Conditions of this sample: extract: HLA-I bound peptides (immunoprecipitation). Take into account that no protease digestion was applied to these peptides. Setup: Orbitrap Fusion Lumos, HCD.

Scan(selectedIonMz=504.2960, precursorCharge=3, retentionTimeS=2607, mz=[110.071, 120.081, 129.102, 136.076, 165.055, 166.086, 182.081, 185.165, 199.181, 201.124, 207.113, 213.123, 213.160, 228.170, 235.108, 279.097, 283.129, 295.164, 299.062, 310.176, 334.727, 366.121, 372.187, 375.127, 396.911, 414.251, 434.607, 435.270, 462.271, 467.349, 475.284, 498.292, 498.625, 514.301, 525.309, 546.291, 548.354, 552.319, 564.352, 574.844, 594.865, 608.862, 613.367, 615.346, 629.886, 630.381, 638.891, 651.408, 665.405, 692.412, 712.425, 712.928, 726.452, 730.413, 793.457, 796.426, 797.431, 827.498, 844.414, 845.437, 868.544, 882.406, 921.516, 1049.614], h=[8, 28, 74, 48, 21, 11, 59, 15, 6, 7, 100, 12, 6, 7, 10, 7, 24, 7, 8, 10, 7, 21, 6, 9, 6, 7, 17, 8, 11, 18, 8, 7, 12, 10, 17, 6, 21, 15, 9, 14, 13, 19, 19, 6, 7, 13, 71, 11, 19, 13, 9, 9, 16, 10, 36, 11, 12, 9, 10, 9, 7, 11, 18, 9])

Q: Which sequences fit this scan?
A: SFKVKQTQRILY, confident

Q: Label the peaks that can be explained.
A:
182.081,y1 +Y
295.164,y2 +L
564.352,y4 +RI
692.412,y5 +Q
793.457,y6 +T
921.516,y7 +Q
1049.614,y8 +K
525.309,y8^2+
574.844,y9^2+ +V
638.891,y10^2+ +K
712.425,y11^2+ +F
475.284,y11^3+
235.108,b2 +SF
462.271,b4 +KV
552.319,b9^2+
608.862,b10^2+ +I
665.405,b11^2+ +L
629.886,y10-H2O^2+
630.381,y10-NH3^2+
207.113,a2
498.292,parent-H2O^3+
498.625,parent-NH3^3+
228.170,internal KV
120.081,Imm-F
136.076,Imm-Y
712.928,y11^2+ M+1